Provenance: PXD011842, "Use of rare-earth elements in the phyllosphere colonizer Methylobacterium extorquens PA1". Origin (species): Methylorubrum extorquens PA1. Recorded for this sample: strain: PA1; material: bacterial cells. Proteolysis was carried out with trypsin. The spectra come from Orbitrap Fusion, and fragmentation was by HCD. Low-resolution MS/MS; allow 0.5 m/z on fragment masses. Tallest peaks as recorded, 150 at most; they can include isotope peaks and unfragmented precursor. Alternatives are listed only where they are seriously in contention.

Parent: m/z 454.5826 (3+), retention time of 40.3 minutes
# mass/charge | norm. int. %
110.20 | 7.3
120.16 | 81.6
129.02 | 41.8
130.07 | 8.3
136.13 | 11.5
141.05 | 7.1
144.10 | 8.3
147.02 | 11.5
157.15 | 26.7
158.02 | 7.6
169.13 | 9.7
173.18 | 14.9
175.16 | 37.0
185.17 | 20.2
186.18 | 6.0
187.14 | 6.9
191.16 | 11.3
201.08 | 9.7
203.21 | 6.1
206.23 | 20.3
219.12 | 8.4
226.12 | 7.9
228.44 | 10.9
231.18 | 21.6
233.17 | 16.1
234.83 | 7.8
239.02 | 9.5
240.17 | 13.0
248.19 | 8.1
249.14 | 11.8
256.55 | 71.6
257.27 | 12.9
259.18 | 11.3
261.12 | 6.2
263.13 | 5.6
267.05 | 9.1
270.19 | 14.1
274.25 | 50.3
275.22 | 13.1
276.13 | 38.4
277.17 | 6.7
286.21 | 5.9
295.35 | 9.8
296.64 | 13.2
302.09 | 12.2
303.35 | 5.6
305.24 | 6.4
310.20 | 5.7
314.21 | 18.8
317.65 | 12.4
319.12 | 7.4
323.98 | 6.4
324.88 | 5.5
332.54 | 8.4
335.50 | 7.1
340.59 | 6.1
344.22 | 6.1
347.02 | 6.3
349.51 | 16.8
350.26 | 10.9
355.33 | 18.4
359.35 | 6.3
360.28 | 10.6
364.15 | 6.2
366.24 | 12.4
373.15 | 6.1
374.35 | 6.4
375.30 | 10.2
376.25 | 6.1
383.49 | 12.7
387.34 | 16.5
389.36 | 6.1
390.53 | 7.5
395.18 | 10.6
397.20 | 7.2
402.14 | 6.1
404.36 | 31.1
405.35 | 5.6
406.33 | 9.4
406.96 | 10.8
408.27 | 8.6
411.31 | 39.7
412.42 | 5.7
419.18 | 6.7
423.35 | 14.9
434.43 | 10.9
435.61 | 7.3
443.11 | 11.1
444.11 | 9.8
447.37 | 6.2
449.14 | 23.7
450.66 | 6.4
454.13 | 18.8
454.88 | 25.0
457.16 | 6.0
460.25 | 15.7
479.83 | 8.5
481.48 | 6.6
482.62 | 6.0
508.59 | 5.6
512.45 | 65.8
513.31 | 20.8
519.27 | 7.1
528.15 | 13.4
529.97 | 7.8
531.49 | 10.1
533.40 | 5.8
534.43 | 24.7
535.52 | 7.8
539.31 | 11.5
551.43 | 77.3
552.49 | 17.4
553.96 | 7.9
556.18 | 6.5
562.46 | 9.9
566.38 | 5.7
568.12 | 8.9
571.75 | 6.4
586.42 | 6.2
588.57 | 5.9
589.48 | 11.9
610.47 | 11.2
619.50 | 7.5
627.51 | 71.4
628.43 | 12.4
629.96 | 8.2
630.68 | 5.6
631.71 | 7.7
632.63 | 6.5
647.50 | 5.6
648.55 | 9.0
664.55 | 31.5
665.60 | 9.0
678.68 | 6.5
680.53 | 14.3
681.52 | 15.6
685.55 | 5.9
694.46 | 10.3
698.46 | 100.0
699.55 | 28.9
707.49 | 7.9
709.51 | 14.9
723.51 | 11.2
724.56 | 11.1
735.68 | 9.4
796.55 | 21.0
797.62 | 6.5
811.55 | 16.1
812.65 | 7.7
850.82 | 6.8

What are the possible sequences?
KGAFFLADTHVR (prob. 0.99)

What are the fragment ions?
175.16,y1
274.25,y2
411.31,y3
512.45,y4
627.51,y5
698.46,y6
811.55,y7
479.83,y8++
404.36,b4
551.43,b5
276.13,b5++
664.55,b6
735.68,b7
110.20,immonium H
120.16,immonium F
405.35,b4 iso1
412.42,y3 iso1
513.31,y4 iso1
552.49,b5 iso1
628.43,y5 iso1
665.60,b6 iso1
699.55,y6 iso1
812.65,y7 iso1